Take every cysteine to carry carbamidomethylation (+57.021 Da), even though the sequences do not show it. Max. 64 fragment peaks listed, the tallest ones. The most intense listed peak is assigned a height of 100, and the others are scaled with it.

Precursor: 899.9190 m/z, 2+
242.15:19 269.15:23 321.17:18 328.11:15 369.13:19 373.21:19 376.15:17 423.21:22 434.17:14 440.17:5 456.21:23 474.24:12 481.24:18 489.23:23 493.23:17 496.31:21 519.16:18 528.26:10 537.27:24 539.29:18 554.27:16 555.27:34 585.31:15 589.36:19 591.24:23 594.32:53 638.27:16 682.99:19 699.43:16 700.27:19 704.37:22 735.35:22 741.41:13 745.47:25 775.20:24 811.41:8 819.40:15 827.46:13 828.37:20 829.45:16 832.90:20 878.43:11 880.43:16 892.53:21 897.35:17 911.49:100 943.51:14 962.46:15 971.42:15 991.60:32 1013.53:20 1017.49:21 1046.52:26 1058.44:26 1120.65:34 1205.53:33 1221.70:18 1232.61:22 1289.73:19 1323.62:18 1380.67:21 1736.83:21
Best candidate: (pyro)-QIQQLFSFADEMSGSK (0.90)
Precursor error: -0.5 ppm
Matched intensity: 15%
Cleavages seen: 6 of 15
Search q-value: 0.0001
Precursor neutral mass: 1797.823 Da
Residues whose order the peaks leave open: Q1-Q4, F8-A9, E11-K16
Fragment annotation:
  638.27 y6
  971.42 y9
  1058.44 y10
  1205.53 y11
  481.24 b4
  594.32 b5
  1046.52 b9
  811.41 b7-NH3

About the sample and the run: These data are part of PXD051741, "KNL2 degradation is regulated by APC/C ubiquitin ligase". The sample material stems from Arabidopsis thaliana. Sample details: extract: IgG bead affinity purification, in-gel tryptic digest. Digestion enzyme: trypsin. The mass spectrometer was maXis.